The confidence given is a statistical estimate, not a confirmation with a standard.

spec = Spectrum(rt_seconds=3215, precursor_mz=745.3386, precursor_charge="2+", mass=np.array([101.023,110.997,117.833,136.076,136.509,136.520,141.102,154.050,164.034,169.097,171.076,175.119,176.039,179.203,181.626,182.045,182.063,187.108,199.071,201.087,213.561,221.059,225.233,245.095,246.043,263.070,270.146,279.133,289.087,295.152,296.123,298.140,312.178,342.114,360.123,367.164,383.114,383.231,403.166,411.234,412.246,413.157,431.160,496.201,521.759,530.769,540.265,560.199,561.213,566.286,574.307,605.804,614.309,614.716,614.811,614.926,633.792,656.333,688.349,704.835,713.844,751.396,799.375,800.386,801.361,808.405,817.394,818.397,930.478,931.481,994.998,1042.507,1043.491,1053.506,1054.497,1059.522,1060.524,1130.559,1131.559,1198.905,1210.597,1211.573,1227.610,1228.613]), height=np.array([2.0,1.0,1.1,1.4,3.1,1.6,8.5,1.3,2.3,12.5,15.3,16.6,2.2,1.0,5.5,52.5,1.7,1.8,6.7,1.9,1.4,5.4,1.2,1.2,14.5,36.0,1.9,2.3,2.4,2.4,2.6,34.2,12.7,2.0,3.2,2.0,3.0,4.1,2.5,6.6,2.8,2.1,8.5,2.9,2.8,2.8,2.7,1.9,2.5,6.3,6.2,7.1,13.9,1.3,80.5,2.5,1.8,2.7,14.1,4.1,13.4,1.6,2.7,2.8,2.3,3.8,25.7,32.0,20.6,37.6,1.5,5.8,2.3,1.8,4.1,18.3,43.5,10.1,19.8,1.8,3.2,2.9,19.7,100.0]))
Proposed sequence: DM[Oxidation]PAEIENYVHR (prob. 99%)
Modified residues: oxidation on M2 | Formula: C63H96N18O22S | Share of listed intensity explained: 32% | Backbone bonds with an ion: 9 of 11 | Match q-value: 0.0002 | Termini: one end was not made by the enzyme | Order not shown by the fragments: D1-M2, Y9-V10
Marked peaks: [(136.076, "immonium Y"), (175.119, "y1"), (199.071, "b2-CH4SO"), (263.070, "b2"), (295.152, "y2-NH3"), (296.123, "b3-CH4SO"), (298.140, "internal PAE"), (312.178, "y2"), (342.114, "b3-H2O"), (360.123, "b3"), (403.166, "a4"), (431.160, "b4"), (496.201, "b5-CH4SO"), (540.265, "internal PAEIE"), (560.199, "b5"), (574.307, "y4"), (614.309, "y10++"), (688.349, "y5"), (817.394, "y6"), (930.478, "y7"), (1059.522, "y8"), (1130.559, "y9"), (1227.610, "y10")]

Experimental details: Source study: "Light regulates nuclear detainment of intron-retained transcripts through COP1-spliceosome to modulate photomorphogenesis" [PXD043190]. The material is from Arabidopsis thaliana. Recorded for this sample: genotype: DCS2 overexpression (YFP tag); treatment: immunoprecipitation bait DCS2 (YFP tag). Peptides were generated by digestion with trypsin. Fragmentation was carried out by HCD, with Orbitrap Fusion as the instrument.